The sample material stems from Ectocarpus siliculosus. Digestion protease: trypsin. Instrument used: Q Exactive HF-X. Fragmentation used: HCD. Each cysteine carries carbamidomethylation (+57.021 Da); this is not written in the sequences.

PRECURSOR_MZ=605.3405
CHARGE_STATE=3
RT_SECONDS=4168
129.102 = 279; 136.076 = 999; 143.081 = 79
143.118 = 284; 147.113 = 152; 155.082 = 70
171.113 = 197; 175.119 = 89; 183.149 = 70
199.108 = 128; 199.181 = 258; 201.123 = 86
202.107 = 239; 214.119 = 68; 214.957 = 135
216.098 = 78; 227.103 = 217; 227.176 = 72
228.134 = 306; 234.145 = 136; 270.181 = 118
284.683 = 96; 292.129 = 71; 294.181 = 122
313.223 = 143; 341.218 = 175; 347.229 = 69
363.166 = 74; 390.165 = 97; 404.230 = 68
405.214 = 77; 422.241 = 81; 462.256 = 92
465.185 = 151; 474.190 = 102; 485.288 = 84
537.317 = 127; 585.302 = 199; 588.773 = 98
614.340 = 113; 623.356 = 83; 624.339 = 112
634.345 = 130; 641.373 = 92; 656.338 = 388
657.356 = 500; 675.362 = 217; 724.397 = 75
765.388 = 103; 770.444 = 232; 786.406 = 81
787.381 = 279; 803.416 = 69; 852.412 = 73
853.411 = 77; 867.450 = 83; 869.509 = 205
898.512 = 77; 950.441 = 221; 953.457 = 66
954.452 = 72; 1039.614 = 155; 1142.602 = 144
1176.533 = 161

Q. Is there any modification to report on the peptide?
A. No, there is none to report.

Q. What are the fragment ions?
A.
y1 +K: 147.113
y2 +S: 234.145
y3 +L: 347.229
y4 +D: 462.256
y6 +NV: 675.362
y10: 1142.602
b8: 898.512
y1-H2O: 129.102
y6-H2O: 657.356
y7-NH3: 786.406
immonium Y: 136.076

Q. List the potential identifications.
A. {"YGPLKLPELQNVDLSK": "99%"}
Likely interfering peptide: LINTGAAPEYMAYQFK (3+), giving b2 227.176, y2 294.181, b3 341.218, y3 422.241, y4 585.302, y5 656.338, y6 787.381, y7 950.441, y9 1176.533